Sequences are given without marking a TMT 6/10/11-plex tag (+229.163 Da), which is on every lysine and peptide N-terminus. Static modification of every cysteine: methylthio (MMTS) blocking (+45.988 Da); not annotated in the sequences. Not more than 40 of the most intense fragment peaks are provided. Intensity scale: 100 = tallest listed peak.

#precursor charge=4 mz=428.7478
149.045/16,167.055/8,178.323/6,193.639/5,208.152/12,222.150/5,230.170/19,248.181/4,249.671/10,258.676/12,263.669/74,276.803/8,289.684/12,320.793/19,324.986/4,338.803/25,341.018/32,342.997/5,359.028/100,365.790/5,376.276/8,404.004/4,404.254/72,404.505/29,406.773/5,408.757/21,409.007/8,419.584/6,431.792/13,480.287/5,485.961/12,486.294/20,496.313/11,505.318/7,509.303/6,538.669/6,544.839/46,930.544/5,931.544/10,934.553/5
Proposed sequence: RGT[+79.9663]PEKEK
Match probability: 99%
PTMs: phosphorylation on T3; Formula: C63[13C]12H130N16[15N]3O23P; Calculated mass: 1710.9638 Da; Error: -1.0 ppm; Intensity explained: 43%; Backbone bonds with an ion: 7 of 7; Protein match: Sorbin and SH3 domain-containing protein 2 (Sorbs2, Q3UTJ2); Location: 938-945; Observed mass: 1710.962 Da
Peaks accounted for: b1^2+ 193.639; b2^2+ 222.150; whole tag 230.170; b3-98^2+ 263.669; y1 376.276; precursor-98^4+ 404.254; precursor-98^4+ 13C 404.505; y3^2+ 431.792; y4^2+ 496.313; y2 505.318; y5^2+ 544.839

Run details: organism=Mus musculus. Sample conditions: strain: C57BL/6J; material: quadriceps muscle; extract: TiO2 phosphopeptide enrichment (acetyl-lysine flow-through); sex: male; mixed groups: young, aged, aged + Corylin, pooled reference. Digest: trypsin. The measurements were made on Orbitrap Fusion Lumos.